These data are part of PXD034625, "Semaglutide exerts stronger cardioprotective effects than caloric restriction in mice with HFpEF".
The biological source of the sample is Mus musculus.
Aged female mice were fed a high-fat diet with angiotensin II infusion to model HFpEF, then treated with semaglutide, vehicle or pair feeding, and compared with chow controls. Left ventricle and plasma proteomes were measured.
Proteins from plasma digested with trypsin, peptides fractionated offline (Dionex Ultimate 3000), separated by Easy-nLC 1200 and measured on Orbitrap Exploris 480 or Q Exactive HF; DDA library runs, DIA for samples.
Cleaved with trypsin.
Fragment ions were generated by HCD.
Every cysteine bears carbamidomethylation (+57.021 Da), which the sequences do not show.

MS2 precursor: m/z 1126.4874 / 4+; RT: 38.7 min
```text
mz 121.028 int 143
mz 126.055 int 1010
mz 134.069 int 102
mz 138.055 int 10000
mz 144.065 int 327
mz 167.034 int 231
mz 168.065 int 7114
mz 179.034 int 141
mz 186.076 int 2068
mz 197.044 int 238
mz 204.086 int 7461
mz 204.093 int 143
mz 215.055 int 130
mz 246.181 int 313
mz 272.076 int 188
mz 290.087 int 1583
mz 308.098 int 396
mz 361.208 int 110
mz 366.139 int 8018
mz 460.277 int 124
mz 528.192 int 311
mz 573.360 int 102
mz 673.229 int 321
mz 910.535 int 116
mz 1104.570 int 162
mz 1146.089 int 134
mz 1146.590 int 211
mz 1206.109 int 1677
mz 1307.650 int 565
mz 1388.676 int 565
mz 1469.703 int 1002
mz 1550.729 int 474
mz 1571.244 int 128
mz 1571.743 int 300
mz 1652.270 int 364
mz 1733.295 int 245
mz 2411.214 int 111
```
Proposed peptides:
#1 IN(HexNAc5Hex6NeuGc1)VSYTGERPSSNMVIVDVK, probability 0.90
Molecular formula: C182H300N32O96S | Theoretical neutral mass: 4501.9298 Da | Explained intensity: 91% | Bonds covered: 4 of 19 | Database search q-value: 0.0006 | Stretches of unproven order: I1-V15, V19-K20
Identified fragments: ox HexNAc fragment (138.055), ox HexNAc fragment (144.065), ox HexNAc-2H2O (168.065), ox HexNAc-H2O (186.076), ox HexNAc (204.086), y2 (246.181), ox NeuGc-H2O (290.087), ox NeuGc (308.098), y3 (361.208), ox HexHexNAc (366.139), y4 (460.277), ox Hex2HexNAc (528.192), y5 (573.360), Y0²⁺ (1104.570), Y1²⁺ (1206.109), Y2²⁺ (1307.650), Y3²⁺ (1388.676), Y4²⁺ (1469.703), Y5²⁺ (1550.729), Y1 (2411.214)